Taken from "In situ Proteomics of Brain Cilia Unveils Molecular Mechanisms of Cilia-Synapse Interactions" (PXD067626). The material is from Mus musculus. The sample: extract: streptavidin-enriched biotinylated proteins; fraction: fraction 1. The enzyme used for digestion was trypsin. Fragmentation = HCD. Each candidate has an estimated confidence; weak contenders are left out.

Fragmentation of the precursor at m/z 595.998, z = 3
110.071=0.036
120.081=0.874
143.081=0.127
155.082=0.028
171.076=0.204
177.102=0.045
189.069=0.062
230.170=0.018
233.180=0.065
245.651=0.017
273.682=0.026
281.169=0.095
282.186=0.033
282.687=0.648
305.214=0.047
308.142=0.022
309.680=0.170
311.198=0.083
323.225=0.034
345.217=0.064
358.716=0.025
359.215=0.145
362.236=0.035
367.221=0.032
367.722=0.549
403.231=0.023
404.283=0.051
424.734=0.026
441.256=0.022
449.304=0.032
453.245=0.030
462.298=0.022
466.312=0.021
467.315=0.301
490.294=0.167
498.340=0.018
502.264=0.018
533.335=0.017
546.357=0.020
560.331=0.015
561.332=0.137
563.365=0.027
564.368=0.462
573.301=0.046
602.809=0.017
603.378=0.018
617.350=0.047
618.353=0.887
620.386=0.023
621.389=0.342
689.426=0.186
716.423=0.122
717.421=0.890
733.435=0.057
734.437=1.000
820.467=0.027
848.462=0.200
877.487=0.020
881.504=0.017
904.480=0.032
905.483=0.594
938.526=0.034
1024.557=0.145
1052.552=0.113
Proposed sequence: [+304.2071]-GQAGVMGFP[+15.9949]GP[+15.9949]K[+304.2071]
Confidence: 90%
Modified residues: a TMTpro tag on the N-terminus, oxidation on P9, oxidation on P11 and a TMTpro tag on K12
Formula: C67[13C]14H130N16[15N]4O22S
Theoretical neutral mass: 1784.9740 Da
Bonds covered: 10 of 11
Protein: Collagen alpha-1(I) chain (Col1a1, P11087)
Organism: Mus musculus
Stretches of unproven order: P11-K12
Peak assignments: 120.081 imm(F); 143.081 internal P[+15.9949]G-CO; 171.076 internal P[+15.9949]G; 189.069 internal MG; 282.687 y2++; 305.214 whole tag; 311.198 y3++; 362.236 b1; 367.722 y4++; 441.256 y5++; 462.298 a2; 490.294 b2; 533.335 a3; 546.357 y2-H2O; 561.332 b3; 564.368 y2; 603.378 y3-H2O; 618.353 b4; 621.389 y3; 689.426 a5; 716.423 y4-H2O; 717.421 b5; 734.437 y4; 820.467 a6; 848.462 b6; 877.487 a7; 881.504 y5; 905.483 b7; 938.526 y6; 1024.557 a8; 1052.552 b8